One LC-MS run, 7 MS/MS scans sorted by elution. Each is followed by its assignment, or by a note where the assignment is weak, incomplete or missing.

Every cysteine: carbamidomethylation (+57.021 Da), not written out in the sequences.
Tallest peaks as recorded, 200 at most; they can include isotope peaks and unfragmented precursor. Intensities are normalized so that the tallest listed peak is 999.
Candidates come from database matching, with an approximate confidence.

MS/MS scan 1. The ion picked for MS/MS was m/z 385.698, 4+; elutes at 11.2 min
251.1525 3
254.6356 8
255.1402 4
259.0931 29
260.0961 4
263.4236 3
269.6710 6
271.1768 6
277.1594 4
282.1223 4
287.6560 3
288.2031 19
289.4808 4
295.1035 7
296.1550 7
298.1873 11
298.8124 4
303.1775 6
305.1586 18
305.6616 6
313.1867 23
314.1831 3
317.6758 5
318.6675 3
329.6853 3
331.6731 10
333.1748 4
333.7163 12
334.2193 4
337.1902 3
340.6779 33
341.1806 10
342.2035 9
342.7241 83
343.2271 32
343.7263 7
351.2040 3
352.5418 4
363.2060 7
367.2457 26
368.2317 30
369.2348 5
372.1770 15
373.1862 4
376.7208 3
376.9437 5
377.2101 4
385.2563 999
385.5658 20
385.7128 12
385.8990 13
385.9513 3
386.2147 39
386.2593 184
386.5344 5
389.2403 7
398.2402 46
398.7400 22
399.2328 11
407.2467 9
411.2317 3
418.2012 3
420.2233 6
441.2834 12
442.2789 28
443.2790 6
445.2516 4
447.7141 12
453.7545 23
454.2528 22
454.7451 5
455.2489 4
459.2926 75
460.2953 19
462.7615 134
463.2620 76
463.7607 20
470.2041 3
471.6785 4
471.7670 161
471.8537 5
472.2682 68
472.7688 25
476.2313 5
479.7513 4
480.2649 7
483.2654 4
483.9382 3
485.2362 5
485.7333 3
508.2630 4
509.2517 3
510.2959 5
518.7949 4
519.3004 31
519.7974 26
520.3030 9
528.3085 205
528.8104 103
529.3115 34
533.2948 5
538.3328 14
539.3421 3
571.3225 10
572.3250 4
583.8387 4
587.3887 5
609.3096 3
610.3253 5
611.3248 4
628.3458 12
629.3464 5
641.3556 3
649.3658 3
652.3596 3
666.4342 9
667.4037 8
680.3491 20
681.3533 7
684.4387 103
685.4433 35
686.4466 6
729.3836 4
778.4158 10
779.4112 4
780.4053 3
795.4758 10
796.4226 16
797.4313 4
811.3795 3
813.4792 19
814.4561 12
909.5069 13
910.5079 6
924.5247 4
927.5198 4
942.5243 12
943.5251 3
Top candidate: VRHDTAMTGEAT(-18.01)LR, probability 35%
Matched peaks: b4++ at 254.6356; b4++ 13C at 255.1402; y2-NH3 at 271.1768; y5-H2O++ at 277.1594; y2 at 288.2031; b5-H2O++ at 296.1550; b5++ at 305.1586; b5++ 13C at 305.6616; b6-H2O++ at 331.6731; b6++ at 340.6779; b6++ 13C at 341.1806; b12+++ at 418.2012; y4 at 442.2789; y4 13C at 443.2790; b8-H2O++ at 447.7141; b9-H2O++ at 476.2313; a4 at 480.2649; b9++ at 485.2362; b9++ 13C at 485.7333; b4 at 508.2630; y5 at 571.3225; y5 13C at 572.3250; b5 at 609.3096; y6-H2O at 610.3253; y6 at 628.3458; y6 13C at 629.3464; b6 at 680.3491; b6 13C at 681.3533; y7 at 729.3836; b7 at 811.3795

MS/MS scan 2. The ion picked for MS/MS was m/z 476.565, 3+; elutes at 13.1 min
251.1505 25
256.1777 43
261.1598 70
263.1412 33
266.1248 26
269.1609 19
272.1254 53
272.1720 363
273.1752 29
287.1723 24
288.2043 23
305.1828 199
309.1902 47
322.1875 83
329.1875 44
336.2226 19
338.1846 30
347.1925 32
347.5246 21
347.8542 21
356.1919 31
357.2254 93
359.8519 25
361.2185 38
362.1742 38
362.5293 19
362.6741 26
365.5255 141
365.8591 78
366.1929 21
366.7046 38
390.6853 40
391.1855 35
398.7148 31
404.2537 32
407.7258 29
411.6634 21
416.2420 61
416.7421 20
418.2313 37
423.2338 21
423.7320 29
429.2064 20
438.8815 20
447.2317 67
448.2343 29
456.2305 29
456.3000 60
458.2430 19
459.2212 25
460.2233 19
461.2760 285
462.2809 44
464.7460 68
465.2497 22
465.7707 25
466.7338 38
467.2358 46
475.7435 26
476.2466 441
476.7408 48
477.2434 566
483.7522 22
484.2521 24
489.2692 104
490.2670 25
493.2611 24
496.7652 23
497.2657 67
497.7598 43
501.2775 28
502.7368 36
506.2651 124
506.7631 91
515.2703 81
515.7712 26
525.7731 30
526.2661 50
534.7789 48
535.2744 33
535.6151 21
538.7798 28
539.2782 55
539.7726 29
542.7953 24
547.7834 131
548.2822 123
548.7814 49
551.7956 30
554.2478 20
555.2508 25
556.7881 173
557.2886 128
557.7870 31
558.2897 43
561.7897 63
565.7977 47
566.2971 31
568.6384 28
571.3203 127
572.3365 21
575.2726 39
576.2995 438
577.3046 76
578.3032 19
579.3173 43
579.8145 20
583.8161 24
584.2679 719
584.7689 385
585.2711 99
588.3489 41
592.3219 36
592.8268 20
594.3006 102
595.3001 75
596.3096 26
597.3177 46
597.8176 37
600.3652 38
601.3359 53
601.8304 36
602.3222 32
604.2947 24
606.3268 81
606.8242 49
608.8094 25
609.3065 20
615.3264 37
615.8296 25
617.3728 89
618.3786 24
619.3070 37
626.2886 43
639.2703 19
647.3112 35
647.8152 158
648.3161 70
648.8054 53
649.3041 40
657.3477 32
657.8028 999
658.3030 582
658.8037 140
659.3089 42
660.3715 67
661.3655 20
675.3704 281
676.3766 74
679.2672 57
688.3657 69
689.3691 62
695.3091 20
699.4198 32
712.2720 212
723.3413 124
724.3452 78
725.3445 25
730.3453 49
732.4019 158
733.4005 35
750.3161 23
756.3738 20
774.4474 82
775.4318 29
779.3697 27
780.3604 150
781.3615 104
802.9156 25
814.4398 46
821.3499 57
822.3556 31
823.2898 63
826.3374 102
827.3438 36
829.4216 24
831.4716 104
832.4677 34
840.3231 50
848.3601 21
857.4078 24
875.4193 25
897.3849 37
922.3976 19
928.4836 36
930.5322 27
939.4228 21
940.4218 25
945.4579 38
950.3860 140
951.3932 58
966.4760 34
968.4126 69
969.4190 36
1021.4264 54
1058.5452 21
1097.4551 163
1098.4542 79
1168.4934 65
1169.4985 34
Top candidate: IFYRDEDAAEAK, probability 99%
Monoisotopic mass: 1426.6729 Da
From protein: Transcription termination/antitermination protein NusA (nusA, Q1DAM8)
Organism: Myxococcus xanthus
Specificity: one end was not made by the enzyme
Matched peaks: b2 at 261.1598; int. AAE at 272.1254; y3 at 347.1925; y4 at 418.2313; y5 at 489.2692; y9++ at 502.7368; y10++ at 584.2679; y10++ 13C at 584.7689; y10++ 13C2 at 585.2711; y6 at 604.2947; y11-H2O++ at 648.8054; y11-H2O++ 13C at 649.3041; y11++ at 657.8028; y11++ 13C at 658.3030; y11++ 13C2 at 658.8037; y11++ 13C3 at 659.3089; y8 at 848.3601; b7-NH3 at 922.3976; b7 at 939.4228; b7 13C at 940.4218

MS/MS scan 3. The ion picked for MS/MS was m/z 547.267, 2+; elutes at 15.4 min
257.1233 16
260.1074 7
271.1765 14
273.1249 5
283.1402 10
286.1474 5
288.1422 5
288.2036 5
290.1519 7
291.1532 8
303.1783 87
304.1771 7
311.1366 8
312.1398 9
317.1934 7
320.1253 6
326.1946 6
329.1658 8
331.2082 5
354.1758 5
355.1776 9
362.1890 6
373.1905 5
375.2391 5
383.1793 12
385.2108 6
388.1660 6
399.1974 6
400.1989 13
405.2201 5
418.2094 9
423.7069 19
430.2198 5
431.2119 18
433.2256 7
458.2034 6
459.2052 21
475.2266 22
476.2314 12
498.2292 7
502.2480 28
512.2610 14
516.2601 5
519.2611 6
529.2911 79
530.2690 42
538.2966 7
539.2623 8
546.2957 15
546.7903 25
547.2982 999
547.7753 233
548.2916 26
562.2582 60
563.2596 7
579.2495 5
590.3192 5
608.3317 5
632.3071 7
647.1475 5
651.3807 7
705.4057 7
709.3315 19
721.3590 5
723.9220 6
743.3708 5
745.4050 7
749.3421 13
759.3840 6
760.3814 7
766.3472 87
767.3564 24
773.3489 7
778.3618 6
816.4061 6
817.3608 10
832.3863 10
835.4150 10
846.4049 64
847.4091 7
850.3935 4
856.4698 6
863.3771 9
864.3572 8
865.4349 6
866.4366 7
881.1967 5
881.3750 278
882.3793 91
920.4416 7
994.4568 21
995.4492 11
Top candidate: VIDGFSGDQR, probability 99%
Monoisotopic mass: 1092.5200 Da
From protein: Peptidase, M13 (Neprilysin) family (MXAN_3160, Q1D7L0)
Organism: Myxococcus xanthus
Specificity: one end was not made by the enzyme
Matched peaks: y2-NH3 at 286.1474; y2 at 303.1783; int. DGF at 320.1253; b4 at 385.2108; y3-H2O at 400.1989; y3 at 418.2094; y4-NH3 at 458.2034; y4 at 475.2266; y4 13C at 476.2314; y5 at 562.2582; y5 13C at 563.2596; y6 at 709.3315; y7 at 766.3472; y7 13C at 767.3564; b8-H2O at 773.3489; y8-H2O at 863.3771; y8-NH3 at 864.3572; y8 at 881.3750; y8 13C at 882.3793; y9 at 994.4568

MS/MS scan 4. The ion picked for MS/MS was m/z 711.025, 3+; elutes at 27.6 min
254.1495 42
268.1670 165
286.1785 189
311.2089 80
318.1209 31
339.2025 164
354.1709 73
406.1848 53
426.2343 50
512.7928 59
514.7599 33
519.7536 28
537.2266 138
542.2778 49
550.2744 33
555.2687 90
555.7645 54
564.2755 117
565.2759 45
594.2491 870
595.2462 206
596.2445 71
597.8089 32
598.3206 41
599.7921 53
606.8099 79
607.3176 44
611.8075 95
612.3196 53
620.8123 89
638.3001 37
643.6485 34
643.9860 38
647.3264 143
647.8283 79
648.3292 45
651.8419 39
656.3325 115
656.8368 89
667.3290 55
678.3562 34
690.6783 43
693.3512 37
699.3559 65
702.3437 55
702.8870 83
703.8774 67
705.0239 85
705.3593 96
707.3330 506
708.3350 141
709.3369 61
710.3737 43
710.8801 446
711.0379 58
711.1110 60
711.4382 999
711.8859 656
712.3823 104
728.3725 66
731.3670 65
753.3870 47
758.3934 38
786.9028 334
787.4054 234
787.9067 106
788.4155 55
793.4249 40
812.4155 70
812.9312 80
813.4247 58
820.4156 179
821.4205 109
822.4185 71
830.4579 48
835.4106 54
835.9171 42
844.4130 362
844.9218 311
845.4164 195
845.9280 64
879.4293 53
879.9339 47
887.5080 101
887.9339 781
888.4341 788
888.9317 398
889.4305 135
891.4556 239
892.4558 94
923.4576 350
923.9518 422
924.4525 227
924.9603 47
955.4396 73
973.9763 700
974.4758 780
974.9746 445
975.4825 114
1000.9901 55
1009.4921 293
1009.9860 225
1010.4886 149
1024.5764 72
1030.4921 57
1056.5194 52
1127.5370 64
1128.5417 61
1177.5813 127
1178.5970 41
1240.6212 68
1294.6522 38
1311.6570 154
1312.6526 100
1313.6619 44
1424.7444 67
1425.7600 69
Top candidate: LATASN(+0.98)GEREPIAIIGMACR, probability 99%
Monoisotopic mass: 2130.0562 Da
From protein: Polyketide synthase type I (MXAN_4300, Q1D4E8)
Organism: Myxococcus xanthus
Matched peaks: b3-H2O at 268.1670; b3 at 286.1785; y2-NH3 at 318.1209; b4-H2O at 339.2025; y6++ at 354.1709; y3 at 406.1848; b5-H2O at 426.2343; y4 at 537.2266; b11-H2O++ at 555.2687; b11++ at 564.2755; y5 at 594.2491; y11-H2O++ at 606.8099; b12-H2O++ at 611.8075; b12++ at 620.8123; b13-H2O++ at 647.3264; b13-H2O++ 13C at 647.8283; b13-H2O++ 13C2 at 648.3292; b13++ at 656.3325; b13++ 13C at 656.8368; b14-H2O++ at 703.8774; p-H2O+++ at 705.0239; p-H2O+++ 13C at 705.3593; y6 at 707.3330; y6 13C at 708.3350; y6 13C2 at 709.3369; y13++ at 758.3934; y14++ at 786.9028; y14++ 13C at 787.4054; y14++ 13C2 at 787.9067; y14++ 13C3 at 788.4155; y7 at 820.4156; y7 13C at 821.4205; y7 13C2 at 822.4185; y15-H2O++ at 835.4106; y15-H2O++ 13C at 835.9171; y15++ at 844.4130; y15++ 13C at 844.9218; y15++ 13C2 at 845.4164; y16-NH3++ at 879.4293; y16-NH3++ 13C at 879.9339; y16++ at 887.9339; y16++ 13C at 888.4341; y16++ 13C2 at 888.9317; y16++ 13C3 at 889.4305; y8 at 891.4556; y8 13C at 892.4558; y17++ at 923.4576; y17++ 13C at 923.9518; y17++ 13C2 at 924.4525; y17++ 13C3 at 924.9603; y18++ at 973.9763; y18++ 13C at 974.4758; y18++ 13C2 at 974.9746; y18++ 13C3 at 975.4825; y19-NH3++ at 1000.9901; y19++ at 1009.4921; y19++ 13C at 1009.9860; y19++ 13C2 at 1010.4886; b10 at 1030.4921; b11 at 1127.5370; b11 13C at 1128.5417; b12 at 1240.6212; b13 at 1311.6570; b13 13C at 1312.6526; b13 13C2 at 1313.6619; b14 at 1424.7444; b14 13C at 1425.7600

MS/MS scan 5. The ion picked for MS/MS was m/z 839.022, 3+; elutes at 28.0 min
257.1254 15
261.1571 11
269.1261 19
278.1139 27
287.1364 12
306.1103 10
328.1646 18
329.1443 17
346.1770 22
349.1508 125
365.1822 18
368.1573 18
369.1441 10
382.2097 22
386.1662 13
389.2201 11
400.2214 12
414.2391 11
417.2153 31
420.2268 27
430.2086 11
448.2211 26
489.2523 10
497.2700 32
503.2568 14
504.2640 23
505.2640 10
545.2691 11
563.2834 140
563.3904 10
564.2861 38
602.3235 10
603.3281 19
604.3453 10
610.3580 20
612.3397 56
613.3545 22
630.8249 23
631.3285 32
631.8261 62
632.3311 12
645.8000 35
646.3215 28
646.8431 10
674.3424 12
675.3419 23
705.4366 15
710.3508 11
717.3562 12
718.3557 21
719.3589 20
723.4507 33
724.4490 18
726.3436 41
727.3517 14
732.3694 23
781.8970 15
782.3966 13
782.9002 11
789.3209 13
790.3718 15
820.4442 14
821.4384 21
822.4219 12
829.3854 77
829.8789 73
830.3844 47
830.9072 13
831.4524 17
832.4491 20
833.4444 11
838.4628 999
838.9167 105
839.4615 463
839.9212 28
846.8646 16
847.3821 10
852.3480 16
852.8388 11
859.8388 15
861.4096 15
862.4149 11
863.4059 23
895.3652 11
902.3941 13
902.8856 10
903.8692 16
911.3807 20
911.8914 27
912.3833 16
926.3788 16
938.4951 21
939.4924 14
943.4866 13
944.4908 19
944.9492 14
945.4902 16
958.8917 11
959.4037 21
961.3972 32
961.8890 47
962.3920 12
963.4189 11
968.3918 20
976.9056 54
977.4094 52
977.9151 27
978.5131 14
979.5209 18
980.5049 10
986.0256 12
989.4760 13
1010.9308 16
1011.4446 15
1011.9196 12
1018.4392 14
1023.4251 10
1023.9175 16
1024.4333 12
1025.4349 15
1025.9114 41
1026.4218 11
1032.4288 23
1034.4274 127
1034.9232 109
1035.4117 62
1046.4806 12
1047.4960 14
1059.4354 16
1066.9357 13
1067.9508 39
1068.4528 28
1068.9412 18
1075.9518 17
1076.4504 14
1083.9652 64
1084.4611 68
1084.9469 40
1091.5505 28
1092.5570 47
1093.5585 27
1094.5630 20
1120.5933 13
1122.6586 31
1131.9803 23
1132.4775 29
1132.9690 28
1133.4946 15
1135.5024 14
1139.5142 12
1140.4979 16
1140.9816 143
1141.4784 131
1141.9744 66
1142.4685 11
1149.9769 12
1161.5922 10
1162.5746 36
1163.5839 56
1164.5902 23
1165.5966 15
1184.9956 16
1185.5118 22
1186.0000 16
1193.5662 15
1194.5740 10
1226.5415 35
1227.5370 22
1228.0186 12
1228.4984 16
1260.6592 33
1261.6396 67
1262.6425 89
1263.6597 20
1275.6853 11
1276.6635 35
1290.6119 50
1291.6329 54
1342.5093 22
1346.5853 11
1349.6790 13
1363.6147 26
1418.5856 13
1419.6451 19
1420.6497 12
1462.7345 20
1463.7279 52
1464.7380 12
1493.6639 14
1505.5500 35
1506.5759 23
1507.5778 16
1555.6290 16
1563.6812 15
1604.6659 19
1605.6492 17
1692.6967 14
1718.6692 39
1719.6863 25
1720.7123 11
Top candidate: AYNVDMEEAEHSFEHYPTFAQ, probability 99%
Monoisotopic mass: 2514.0434 Da
From protein: Phosphatidylserine decarboxylase proenzyme (psd, Q1D614)
Organism: Myxococcus xanthus
Specificity: one end was not made by the enzyme
Matched peaks: int. PTF-H2O at 328.1646; int. NVD at 329.1443; int. PTF at 346.1770; b3 at 349.1508; y3 at 365.1822; int. PTFA at 417.2153; a4 at 420.2268; b4-H2O at 430.2086; b4 at 448.2211; y5-H2O at 545.2691; y5 at 563.2834; y5 13C at 564.2861; y6 at 726.3436; y6 13C at 727.3517; y14++ at 846.8646; y7 at 863.4059; b15++ at 895.3652; y15-H2O++ at 902.3941; y15++ at 911.3807; b16-NH3++ at 968.3918; b16++ at 976.9056; b16++ 13C at 977.4094; b16++ 13C2 at 977.9151; b9 at 1023.4251; b9 13C at 1024.4333; b17++ at 1025.4349; y17-NH3++ at 1025.9114; y17-NH3++ 13C at 1026.4218; y17++ at 1034.4274; y17++ 13C at 1034.9232; b18-H2O++ at 1066.9357; b18++ at 1075.9518; b18++ 13C at 1076.4504; y18++ at 1083.9652; y18++ 13C at 1084.4611; y19-H2O++ at 1131.9803; y19-H2O++ 13C at 1132.4775; y9 at 1139.5142; y19++ at 1140.9816; y19++ 13C at 1141.4784; y19++ 13C2 at 1141.9744; y19++ 13C3 at 1142.4685; b20++ at 1184.9956; y10 at 1226.5415; y10 13C at 1227.5370; y11-NH3 at 1346.5853; y11 at 1363.6147; b13-NH3 at 1506.5759; b13-NH3 13C at 1507.5778; y13 at 1563.6812

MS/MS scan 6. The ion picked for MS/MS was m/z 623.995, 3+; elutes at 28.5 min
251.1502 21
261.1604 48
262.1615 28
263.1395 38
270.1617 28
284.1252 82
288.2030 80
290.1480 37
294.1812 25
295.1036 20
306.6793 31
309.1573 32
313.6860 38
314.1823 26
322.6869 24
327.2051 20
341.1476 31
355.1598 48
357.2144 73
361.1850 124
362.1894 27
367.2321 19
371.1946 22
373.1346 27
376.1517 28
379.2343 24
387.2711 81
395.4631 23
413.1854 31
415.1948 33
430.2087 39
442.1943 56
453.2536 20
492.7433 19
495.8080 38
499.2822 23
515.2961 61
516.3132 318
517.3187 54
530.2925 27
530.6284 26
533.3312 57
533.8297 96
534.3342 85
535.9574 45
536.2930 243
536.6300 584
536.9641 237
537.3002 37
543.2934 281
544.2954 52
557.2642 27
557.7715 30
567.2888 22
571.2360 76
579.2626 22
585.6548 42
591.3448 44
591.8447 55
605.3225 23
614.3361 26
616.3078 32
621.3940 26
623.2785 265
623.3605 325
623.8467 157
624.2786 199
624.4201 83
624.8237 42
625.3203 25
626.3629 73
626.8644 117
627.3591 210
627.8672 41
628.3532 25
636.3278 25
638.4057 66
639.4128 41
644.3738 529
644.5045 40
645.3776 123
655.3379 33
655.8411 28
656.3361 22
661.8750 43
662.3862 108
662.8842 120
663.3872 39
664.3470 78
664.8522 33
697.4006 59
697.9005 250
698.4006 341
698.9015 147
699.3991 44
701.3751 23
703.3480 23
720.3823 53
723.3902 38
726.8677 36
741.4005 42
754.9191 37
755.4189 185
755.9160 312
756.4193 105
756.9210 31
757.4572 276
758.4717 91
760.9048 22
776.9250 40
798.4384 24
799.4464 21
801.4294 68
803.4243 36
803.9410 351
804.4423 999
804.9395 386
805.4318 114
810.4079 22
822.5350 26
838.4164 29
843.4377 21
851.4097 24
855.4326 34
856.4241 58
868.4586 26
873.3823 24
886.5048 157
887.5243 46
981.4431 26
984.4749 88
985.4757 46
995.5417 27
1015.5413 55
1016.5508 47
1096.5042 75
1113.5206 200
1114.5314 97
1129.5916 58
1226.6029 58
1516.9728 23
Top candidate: not identified

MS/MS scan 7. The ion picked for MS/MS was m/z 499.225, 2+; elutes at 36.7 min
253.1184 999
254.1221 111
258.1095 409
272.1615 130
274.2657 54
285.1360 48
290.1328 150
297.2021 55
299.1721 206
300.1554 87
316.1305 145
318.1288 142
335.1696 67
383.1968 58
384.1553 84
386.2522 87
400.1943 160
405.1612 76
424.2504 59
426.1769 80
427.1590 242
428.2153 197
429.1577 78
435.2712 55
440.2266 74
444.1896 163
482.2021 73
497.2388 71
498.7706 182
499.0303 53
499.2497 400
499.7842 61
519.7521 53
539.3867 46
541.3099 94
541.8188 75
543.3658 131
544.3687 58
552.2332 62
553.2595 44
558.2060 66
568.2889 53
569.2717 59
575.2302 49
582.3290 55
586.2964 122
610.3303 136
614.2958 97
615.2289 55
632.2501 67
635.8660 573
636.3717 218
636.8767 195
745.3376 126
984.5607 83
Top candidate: GIQEWMSF, probability 95%
Monoisotopic mass: 996.4375 Da
From protein: Myo-inositol-1-phosphate synthase (MXAN_0452, Q1DF51)
Organism: Myxococcus xanthus
Specificity: one end was not made by the enzyme
Matched peaks: y2 at 253.1184; y2 13C at 254.1221; b3 at 299.1721; y3 at 384.1553; int. WMS at 405.1612; int. QEW-H2O at 426.1769; b4 at 428.2153; int. QEW at 444.1896; y4-H2O at 552.2332; int. QEWM at 575.2302; a5 at 586.2964; b5 at 614.2958; b6 at 745.3376

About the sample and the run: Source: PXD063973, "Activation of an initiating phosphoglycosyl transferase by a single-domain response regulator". organism=Myxococcus xanthus DK 1622. Sample conditions: strain: DK1622 background; material: cells. The peptides result from digestion with trypsin. Instrument: Orbitrap Exploris 480; fragmentation: HCD.